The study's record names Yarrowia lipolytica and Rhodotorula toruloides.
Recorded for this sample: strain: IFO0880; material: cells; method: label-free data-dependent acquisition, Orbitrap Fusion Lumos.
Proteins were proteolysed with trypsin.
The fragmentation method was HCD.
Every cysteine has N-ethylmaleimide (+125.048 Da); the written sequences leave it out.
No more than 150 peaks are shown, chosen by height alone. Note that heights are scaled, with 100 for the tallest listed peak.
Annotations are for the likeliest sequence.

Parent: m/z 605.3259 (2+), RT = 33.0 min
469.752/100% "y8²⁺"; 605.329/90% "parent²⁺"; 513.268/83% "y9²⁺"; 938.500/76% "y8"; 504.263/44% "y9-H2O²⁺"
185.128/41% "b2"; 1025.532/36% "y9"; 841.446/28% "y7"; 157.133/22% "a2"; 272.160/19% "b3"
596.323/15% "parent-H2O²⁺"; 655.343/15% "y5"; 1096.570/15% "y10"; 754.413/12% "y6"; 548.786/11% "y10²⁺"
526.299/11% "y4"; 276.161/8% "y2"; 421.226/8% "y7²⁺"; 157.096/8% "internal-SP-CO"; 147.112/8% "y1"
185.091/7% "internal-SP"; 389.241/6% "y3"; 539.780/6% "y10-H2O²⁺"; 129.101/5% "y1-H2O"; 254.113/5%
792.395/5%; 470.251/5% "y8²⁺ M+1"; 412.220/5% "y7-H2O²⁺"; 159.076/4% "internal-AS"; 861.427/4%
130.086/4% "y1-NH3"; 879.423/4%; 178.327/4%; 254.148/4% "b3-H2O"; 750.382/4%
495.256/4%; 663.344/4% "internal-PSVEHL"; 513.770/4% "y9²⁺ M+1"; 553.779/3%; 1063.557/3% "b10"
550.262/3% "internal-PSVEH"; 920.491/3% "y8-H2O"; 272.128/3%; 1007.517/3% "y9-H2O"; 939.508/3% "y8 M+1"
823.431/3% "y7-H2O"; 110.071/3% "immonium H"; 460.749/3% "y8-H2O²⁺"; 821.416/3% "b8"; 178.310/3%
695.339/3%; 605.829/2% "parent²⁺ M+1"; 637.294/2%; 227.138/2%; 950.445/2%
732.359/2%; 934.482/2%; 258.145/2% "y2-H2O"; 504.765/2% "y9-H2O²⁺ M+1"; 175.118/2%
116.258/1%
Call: LASPSVEHLEK - 0.99
Mods: none
Molecular formula: C53H88N14O18
Calculated mass: 1208.6401 Da
Precursor mass error: -2.4 ppm
Intensity explained: 93%
Backbone bonds with an ion: 10 of 10
Stretches of unproven order: none